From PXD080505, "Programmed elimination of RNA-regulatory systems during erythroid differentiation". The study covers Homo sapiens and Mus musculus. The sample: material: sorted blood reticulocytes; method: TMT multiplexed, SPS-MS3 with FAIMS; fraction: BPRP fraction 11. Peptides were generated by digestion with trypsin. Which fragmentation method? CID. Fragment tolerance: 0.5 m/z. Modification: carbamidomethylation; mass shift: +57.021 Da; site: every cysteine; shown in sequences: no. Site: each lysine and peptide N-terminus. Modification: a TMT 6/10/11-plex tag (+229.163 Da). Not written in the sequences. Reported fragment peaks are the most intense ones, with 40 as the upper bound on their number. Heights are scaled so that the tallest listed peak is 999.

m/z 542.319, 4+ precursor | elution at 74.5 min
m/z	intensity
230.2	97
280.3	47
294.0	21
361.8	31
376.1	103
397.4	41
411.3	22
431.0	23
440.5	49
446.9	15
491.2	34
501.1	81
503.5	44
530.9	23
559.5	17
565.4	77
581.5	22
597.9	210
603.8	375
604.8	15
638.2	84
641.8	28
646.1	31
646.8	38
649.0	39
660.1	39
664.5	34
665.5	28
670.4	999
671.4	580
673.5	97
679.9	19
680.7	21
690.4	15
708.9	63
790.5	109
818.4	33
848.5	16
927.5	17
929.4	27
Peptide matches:
1) KYAALYQPLFDK + a sodium ion in place of a proton (+21.982 Da) (site open), probability 90%
Assignments: y7^2 = 581.5, y8^2 = 638.2, y9^2 = 673.5, y10^2 = 708.9, y11^2 = 790.5, b3^2 = 411.3, b5^2 = 503.5, b7^2 = 649.0, y1 or b2^2 = 376.1